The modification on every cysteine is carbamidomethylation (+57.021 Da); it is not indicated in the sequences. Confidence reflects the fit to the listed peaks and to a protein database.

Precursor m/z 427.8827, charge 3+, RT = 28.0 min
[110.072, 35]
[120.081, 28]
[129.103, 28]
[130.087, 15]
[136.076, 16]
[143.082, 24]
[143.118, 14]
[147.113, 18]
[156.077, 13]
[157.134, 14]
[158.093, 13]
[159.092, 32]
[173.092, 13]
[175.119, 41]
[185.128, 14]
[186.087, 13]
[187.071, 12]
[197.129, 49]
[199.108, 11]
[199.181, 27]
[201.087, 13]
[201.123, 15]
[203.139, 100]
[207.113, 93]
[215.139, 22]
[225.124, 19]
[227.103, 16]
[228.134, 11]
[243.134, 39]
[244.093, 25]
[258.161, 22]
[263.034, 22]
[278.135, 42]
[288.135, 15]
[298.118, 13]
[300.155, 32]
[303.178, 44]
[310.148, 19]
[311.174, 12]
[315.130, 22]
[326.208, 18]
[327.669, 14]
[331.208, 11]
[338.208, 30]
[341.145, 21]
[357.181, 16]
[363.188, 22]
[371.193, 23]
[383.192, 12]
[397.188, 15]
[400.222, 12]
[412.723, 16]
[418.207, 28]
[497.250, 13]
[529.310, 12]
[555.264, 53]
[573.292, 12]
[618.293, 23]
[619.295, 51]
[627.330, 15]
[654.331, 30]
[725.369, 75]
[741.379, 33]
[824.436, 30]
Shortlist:
#1 AAEWVAVHDGAR	0.99
Modified residues: none | Elemental formula: C56H84N18O17 | Calculated monoisotopic mass: 1280.6262 Da | Observed mass: 1280.626 Da
Explained peaks: 110.072 (Imm-H), 143.082 (b(2)), 158.093 (y(1)-NH3), 159.092 (Imm-W), 175.119 (y(1)), 244.093 (internal DGA), 278.135 (y(5) 2+), 303.178 (y(3)), 327.669 (y(6) 2+), 363.188 (y(7) 2+), 412.723 (y(8) 2+), 418.207 (y(4)), 497.250 (y(9)-NH3 2+), 555.264 (y(5)), 654.331 (y(6)), 725.369 (y(7)), 824.436 (y(8))

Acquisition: The sample material stems from Moorella thermoacetica ATCC 39073. Conditions of this sample: strain: ATCC 39073. Proteolytic enzyme: trypsin. Setup: Orbitrap Fusion Lumos, HCD.